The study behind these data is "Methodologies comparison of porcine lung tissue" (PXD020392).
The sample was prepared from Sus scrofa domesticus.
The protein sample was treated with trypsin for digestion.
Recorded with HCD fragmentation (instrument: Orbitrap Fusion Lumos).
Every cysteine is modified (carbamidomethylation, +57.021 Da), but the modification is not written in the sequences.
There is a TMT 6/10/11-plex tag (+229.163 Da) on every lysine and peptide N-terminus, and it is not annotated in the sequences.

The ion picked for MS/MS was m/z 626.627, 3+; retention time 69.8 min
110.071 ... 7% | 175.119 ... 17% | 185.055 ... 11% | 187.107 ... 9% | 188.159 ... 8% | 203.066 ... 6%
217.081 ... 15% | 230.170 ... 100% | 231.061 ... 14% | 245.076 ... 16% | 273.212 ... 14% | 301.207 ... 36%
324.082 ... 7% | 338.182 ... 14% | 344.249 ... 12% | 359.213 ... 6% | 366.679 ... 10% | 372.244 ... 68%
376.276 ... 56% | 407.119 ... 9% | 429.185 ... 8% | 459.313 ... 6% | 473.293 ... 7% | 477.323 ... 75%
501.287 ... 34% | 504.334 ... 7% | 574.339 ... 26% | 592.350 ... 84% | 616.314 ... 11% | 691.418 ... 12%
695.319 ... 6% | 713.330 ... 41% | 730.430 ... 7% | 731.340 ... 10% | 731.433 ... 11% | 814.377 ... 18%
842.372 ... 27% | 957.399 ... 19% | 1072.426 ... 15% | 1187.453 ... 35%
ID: AAEDD[Dehydrated]EDDDVDTK (very likely, 85%)
Mods: dehydration on D5; Elemental formula: C71[13C]8H122N16[15N]2O34; Explained intensity: 84%; Bond coverage: 12 of 12; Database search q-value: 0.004; Observed mass: 1876.859 Da; Stretches of unproven order: none
Annotated peaks: 203.066: internal DD-CO, 217.081: internal DT, 230.170: cleaved tag, 231.061: internal DD, 245.076: internal ED, 273.212: a1, 301.207: b1, 344.249: a2, 372.244: b2, 376.276: y1, 459.313: y2-H2O, 473.293: a3, 477.323: y2, 501.287: b3, 574.339: y3-H2O, 592.350: y3, 616.314: b4, 691.418: y4, 695.319: b5-H2O, 713.330: b5, 814.377: a6, 842.372: b6, 957.399: b7, 1072.426: b8, 1187.453: b9